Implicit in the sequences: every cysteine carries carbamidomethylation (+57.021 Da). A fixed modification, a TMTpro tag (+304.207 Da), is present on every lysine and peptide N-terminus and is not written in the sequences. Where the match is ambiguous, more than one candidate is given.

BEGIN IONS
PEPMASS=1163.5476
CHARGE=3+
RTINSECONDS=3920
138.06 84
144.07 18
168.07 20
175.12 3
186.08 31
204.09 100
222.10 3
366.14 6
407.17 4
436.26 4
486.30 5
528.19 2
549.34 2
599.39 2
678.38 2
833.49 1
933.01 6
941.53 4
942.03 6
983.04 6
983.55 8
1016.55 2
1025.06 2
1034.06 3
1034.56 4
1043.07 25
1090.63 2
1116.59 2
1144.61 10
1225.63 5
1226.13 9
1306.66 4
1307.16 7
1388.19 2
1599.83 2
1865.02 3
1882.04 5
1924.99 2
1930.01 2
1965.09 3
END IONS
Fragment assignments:
y1 +R: 175.12
y4 +PTL: 486.30
y5 +L: 599.39
y7 +SF: 833.49
y10 +GSL: 1090.63
b1 +M: 436.26
b2 +I: 549.34
b3 +E: 678.38
HexNAc fragment: 138.06
HexNAc fragment: 144.07
HexNAc-2H2O: 168.07
HexNAc-H2O: 186.08
HexNAc: 204.09
HexHexNAc: 366.14
Hex2HexNAc: 528.19
Y0^2: 941.53
Y1^2: 1043.07
Y2^2: 1144.61
Y3^2: 1225.63
Y4^2: 1306.66
Y0: 1882.04
Y0^2 isotope: 942.03
Y3^2 isotope: 1226.13
Y4^2 isotope: 1307.16
Top hit: MIEN(HexNAc4Hex4Fuc1)GSLSFLPTLR
P(correct): 0.90
Formula: C140[13C]7H243N23[15N]2O68S
Backbone bonds with an ion: 8 of 13
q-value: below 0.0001
Protein match: Biglycan (BGN, P21810)
Stretches of unproven order: G5-L7, S8-F9, P11-L13

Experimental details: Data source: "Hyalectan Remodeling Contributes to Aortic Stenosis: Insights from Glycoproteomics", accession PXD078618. The sample was sourced from Homo sapiens. The sample: material: aortic valve leaflet; extract: guanidine HCl extract, glycopeptide enriched (HILIC-Z); multiplexed groups: control valve, noncalcified and calcified regions of diseased valve, pooled reference. Proteolysis was carried out with trypsin. Fragment spectra were generated by HCD and measured on Orbitrap Ascend.